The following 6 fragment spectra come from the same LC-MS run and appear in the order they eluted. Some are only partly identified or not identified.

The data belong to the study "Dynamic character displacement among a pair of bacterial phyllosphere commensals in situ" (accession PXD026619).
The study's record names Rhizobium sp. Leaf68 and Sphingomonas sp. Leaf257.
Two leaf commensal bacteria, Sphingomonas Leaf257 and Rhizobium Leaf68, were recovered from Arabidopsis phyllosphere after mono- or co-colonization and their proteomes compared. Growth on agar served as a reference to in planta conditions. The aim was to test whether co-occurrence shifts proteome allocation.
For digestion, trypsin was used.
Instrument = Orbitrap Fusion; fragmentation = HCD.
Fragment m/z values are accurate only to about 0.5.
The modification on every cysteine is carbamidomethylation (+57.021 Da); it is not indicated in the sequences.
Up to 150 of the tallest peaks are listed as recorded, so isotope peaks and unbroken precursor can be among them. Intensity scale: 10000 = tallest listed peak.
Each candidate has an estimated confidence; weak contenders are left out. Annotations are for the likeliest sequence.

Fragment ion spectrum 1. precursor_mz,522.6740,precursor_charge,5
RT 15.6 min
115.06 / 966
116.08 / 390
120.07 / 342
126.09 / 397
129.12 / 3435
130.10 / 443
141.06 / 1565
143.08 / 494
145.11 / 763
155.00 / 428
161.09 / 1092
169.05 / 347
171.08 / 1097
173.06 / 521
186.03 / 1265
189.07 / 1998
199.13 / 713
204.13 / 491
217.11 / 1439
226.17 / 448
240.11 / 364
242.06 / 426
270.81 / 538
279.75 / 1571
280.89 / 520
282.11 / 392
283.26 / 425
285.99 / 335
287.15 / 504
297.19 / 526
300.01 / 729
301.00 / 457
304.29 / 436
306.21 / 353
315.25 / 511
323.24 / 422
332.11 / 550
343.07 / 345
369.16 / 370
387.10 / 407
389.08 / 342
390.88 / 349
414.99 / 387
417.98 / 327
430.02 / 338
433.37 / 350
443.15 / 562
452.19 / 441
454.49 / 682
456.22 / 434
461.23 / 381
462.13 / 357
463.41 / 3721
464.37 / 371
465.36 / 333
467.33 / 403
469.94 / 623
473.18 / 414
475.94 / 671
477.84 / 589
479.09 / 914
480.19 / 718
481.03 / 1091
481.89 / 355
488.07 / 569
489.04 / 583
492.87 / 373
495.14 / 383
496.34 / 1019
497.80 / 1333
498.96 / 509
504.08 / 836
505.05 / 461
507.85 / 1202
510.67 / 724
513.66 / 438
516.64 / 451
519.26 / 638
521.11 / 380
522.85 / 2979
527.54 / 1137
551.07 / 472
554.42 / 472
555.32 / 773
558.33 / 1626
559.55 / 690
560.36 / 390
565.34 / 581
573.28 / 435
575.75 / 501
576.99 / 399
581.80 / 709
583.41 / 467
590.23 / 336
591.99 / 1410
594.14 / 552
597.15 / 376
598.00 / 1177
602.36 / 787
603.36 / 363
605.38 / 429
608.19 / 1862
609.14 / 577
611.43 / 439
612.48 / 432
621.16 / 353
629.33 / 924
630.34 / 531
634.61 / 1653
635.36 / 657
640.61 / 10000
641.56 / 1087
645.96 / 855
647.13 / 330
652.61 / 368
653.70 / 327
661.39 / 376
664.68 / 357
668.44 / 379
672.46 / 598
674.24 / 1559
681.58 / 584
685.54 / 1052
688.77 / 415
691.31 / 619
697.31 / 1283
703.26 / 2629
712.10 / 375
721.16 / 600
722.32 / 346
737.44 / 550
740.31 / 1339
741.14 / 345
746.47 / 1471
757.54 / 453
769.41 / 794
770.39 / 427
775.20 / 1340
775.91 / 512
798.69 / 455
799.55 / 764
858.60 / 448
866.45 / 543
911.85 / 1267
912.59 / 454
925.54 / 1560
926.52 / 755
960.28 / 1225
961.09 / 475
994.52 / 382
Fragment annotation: y2 +GK = 204.13, y4 +EK = 461.23, y6 +PA = 629.33, y7 +K = 757.54, y9 +PA = 925.54, y9++ = 463.41, y11++ +EK = 591.99, y13+++ +EE = 481.03, y17++ = 911.85, y17+++ = 608.19, y18++ +P = 960.28, y18+++ = 640.61, y20+++ +ST = 703.26, y22+++ +SE = 775.20, b2 +GG = 115.06, b3 +A = 186.03, b4 +T = 287.15, b7 +SES = 590.23, b8 +T = 691.31, y1-H2O = 129.12, y19+++ or b8-NH3 = 674.24, y9 M+1 = 926.52
Best hit: GGATSESTPPKGVEEEKPAKPAEKGK - near certain
Mods: none | Calculated mass: 2608.3344 Da | Bonds covered: 14 of 25 | Protein match: ATP-dependent Clp protease ATP-binding subunit ClpA (clpA, A0A7Y7QTF2)

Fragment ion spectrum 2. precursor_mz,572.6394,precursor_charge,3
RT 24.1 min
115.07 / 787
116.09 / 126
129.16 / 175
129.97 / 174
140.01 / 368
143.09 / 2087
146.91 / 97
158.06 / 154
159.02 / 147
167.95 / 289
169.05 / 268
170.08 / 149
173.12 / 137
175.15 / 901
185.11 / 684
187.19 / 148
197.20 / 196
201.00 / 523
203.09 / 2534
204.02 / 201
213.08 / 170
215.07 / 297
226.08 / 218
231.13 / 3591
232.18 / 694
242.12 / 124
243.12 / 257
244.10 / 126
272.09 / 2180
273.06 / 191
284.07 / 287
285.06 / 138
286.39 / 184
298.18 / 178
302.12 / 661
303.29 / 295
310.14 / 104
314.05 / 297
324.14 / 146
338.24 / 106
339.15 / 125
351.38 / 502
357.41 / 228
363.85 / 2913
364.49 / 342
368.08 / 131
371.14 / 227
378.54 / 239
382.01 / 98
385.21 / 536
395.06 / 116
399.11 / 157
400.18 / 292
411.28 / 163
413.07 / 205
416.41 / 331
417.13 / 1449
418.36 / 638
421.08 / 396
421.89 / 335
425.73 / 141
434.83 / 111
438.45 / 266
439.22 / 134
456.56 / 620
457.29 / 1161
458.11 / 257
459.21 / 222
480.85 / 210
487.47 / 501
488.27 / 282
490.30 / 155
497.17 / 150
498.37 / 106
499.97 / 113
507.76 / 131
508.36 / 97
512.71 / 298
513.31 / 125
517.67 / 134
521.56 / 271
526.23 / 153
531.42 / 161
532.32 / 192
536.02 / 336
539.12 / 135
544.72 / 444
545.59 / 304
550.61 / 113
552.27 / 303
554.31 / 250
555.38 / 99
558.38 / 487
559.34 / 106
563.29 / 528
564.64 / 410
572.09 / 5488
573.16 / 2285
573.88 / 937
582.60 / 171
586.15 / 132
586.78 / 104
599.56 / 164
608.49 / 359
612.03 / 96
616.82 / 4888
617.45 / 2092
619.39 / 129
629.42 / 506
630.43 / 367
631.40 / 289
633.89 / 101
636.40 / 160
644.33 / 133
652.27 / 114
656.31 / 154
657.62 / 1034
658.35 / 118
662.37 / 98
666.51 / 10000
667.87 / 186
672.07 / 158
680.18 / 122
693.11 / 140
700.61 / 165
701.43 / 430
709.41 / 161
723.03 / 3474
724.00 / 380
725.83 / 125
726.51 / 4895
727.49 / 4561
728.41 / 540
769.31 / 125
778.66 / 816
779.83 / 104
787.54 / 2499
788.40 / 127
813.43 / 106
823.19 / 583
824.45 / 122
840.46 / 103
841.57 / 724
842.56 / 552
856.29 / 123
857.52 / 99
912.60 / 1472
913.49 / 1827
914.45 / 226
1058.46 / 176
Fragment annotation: y1 +R = 175.15, y5 = 701.43, y8++ +SGD = 480.85, y9+++ +Q = 363.85, y11++ +SG = 616.82, y12++ +V = 666.51, y13++ +I = 723.03, y14++ +E = 787.54, b2 +AA = 143.09, b3 +E = 272.09, b4 +I = 385.21, y12-H2O++ = 657.62, y14-H2O++ = 778.66, a2 = 115.07
Best hit: AAEIVSGQSGDELKRR - near certain
Mods: none | Calculated mass: 1714.8962 Da | Bonds covered: 8 of 15 | Protein match: AMP nucleosidase (amn, A0A147HY42)

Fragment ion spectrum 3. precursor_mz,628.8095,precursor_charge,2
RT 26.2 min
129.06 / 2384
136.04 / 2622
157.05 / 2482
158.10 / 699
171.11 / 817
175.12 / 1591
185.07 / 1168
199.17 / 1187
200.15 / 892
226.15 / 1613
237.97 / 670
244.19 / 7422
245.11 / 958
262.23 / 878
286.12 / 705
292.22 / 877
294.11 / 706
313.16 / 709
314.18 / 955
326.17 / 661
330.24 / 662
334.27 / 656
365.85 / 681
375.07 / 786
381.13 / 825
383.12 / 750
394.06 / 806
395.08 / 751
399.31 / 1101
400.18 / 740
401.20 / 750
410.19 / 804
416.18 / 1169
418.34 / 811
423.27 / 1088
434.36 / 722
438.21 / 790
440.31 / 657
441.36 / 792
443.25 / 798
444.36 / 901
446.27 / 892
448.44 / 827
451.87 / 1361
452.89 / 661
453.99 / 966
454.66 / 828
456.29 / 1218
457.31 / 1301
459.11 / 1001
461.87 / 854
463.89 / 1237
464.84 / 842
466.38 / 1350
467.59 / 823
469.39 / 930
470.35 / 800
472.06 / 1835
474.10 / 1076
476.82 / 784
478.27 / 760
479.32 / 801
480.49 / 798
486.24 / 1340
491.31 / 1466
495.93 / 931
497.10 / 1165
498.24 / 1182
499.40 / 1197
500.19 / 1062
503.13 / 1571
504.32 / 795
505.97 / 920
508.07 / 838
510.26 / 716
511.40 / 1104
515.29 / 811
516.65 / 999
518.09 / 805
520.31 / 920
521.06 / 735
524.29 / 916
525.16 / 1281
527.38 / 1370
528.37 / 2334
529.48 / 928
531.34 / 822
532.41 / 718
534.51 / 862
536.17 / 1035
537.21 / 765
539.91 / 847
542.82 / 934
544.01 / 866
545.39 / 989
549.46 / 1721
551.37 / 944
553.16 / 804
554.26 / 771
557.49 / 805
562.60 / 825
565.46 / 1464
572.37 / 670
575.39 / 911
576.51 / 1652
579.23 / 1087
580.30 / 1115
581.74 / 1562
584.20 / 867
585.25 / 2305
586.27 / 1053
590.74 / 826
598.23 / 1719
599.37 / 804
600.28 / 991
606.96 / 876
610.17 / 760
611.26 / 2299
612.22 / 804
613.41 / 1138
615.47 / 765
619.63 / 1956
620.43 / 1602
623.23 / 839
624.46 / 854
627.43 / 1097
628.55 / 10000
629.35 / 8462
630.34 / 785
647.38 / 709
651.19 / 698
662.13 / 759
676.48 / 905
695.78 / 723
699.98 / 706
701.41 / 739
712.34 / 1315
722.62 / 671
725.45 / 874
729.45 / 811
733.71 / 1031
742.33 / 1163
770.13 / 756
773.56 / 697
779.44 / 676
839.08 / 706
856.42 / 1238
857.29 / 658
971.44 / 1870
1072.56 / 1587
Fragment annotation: y2 +PK = 244.19, y6 = 528.37, y8 +DV = 742.33, y9 +N = 856.42, y10 +D = 971.44, y11 +T = 1072.56, y12++ +P = 585.25, b2 +SP = 185.07, b3 +T = 286.12, b4 +D = 401.20, b5 +N = 515.29, b7 +DV = 729.45, y1-H2O = 129.06, b5-NH3 = 498.24, a2 = 157.05, y6 M+1 = 529.48
Best hit: SPTDNDVGAGVPK - near certain
Mods: none | Calculated mass: 1255.6044 Da | Bonds covered: 7 of 12 | Protein match: Beta-galactosidase (N4G62_02115, A0ABU5LM54)

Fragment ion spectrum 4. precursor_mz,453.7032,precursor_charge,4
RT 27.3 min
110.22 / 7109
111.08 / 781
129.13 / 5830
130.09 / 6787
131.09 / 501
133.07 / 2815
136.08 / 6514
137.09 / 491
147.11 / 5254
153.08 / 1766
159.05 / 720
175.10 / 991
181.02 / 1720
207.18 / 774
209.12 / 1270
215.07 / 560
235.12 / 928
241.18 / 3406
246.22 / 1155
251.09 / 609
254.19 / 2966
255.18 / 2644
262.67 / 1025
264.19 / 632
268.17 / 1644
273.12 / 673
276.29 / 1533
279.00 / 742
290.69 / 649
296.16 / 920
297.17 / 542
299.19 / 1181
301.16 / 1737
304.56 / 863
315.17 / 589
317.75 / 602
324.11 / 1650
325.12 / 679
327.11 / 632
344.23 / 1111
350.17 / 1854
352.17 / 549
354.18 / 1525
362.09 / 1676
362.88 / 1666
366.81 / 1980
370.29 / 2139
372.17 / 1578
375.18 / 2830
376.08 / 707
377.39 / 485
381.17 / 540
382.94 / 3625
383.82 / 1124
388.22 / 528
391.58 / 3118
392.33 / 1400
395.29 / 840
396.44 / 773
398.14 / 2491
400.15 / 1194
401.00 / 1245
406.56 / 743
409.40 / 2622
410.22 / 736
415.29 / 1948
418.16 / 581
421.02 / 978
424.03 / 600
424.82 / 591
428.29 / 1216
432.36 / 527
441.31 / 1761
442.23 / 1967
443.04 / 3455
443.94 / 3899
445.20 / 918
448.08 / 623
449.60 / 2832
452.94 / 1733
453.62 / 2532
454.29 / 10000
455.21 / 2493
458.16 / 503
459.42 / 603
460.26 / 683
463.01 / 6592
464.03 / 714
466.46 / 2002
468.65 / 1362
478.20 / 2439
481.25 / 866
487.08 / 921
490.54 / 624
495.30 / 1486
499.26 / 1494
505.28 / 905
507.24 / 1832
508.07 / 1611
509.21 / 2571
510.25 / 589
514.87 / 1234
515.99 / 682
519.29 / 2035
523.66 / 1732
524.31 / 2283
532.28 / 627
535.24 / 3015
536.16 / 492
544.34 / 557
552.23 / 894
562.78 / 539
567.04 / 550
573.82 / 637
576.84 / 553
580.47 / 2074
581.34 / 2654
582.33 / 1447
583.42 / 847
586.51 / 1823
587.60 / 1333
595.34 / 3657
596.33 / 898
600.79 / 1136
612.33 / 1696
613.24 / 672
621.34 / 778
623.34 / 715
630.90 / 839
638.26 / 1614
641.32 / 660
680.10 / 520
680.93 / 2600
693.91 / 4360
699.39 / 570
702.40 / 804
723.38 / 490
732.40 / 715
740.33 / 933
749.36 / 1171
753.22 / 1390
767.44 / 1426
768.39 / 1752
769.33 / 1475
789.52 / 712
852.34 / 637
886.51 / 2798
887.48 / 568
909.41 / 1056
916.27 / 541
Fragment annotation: -
Best hit: unassigned

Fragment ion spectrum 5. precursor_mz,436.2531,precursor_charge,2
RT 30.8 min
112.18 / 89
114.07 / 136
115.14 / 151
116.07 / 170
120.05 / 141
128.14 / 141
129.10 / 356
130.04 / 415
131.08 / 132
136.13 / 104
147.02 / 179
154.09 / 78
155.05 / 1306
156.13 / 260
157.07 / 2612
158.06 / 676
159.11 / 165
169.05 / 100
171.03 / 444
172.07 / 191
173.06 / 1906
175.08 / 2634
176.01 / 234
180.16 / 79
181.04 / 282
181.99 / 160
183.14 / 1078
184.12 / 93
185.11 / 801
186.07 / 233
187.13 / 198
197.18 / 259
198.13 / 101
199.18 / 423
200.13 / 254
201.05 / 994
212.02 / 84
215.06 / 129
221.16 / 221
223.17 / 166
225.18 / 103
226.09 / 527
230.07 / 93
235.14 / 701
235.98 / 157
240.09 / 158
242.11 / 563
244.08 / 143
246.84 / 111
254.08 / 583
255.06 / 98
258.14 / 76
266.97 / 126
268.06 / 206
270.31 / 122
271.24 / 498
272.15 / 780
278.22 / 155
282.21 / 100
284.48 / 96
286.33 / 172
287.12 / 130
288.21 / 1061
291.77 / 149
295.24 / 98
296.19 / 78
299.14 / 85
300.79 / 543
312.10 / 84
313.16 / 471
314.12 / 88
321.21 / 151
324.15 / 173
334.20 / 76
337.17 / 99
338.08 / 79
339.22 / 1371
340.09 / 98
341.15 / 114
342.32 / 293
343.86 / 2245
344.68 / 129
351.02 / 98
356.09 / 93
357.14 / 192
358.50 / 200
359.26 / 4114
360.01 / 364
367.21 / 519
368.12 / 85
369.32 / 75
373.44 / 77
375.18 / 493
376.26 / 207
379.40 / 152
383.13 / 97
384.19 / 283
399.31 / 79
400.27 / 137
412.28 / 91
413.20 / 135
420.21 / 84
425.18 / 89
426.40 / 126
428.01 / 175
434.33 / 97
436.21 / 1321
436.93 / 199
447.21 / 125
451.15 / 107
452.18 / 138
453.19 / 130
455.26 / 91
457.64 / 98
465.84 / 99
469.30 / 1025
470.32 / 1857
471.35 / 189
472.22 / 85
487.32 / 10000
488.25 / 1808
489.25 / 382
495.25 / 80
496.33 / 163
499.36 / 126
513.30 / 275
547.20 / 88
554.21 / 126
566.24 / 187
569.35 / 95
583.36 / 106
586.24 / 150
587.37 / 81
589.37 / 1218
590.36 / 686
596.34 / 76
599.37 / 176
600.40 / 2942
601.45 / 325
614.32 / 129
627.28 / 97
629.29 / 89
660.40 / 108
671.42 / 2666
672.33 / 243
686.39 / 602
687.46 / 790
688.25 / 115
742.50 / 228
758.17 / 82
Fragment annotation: y1 +R = 175.08, y2 +I = 288.21, y3 +A = 359.26, y4 +Q = 487.32, y5 +I = 600.40, y6 +A = 671.42, y7 +A = 742.50, b2 +EA = 201.05, b3 +A = 272.15, b5 +IQ = 513.30, y1-H2O = 157.07, y2-NH3 = 271.24, y3-NH3 = 342.32, y4-H2O = 469.30, y4-NH3 = 470.32, b2-H2O = 183.14, b3-H2O = 254.08, b4-H2O = 367.21, a2 = 173.06, b4-H2O M+1 = 368.12, y4-NH3 M+1 = 471.35, y4 M+1 = 488.25, y5 M+1 = 601.45, y6 M+1 = 672.33
Best hit: EAAIQAIR - near certain
Mods: none | Calculated mass: 870.4923 Da | Bonds covered: 7 of 7

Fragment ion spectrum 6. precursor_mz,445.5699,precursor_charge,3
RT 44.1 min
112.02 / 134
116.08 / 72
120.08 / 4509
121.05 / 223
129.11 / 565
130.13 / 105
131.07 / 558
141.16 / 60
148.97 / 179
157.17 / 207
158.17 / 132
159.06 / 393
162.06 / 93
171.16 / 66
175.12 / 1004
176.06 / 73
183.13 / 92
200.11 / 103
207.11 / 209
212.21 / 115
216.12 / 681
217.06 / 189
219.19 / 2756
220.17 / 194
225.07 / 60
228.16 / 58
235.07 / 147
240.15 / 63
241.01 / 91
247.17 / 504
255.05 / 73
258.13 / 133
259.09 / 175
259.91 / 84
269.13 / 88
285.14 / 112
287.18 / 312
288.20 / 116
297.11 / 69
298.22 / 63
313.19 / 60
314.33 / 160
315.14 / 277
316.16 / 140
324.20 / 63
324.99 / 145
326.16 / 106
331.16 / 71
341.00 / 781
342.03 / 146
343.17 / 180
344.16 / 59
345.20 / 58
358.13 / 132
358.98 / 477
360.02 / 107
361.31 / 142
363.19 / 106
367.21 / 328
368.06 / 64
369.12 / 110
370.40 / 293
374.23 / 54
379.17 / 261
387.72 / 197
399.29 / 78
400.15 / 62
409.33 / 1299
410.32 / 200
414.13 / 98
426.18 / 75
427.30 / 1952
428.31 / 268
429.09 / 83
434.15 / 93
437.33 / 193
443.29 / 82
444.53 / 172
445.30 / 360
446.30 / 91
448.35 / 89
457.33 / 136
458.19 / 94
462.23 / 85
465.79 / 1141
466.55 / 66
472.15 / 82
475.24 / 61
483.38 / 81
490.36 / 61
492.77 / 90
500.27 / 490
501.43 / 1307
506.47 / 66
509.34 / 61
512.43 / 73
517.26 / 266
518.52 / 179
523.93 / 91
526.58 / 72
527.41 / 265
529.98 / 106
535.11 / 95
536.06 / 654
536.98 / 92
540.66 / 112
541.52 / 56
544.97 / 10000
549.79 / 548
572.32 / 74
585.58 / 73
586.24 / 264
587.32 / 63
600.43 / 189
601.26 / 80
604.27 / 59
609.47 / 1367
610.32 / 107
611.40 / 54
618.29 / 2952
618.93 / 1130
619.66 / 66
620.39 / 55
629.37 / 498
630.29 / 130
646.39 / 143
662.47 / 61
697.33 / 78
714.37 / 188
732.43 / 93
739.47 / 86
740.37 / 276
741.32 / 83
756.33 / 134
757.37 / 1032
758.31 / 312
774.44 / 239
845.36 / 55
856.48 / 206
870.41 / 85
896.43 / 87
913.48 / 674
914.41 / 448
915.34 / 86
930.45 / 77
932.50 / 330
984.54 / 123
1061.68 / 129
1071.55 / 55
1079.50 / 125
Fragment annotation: y1 +R = 175.12, y3 +WR = 517.26, y5 +QE = 774.44, y7++ +GV = 465.79, y8++ +A = 501.43, y9++ +S = 544.97, y10++ +F = 618.29, b2 +VF = 247.17, y3-NH3 = 500.27, y4-NH3 = 629.37, y5-NH3 = 757.37, y6-NH3 = 856.48, y7-NH3 = 913.48, y10-H2O++ = 609.47, a2 = 219.19, Imm-F = 120.08, Imm-W = 159.06, y4-NH3 M+1 = 630.29, y5-NH3 M+1 = 758.31, y7-NH3 M+1 = 914.41
Best hit: VFSAGVQEWRR - near certain
Mods: none | Calculated mass: 1333.6891 Da | Bonds covered: 7 of 10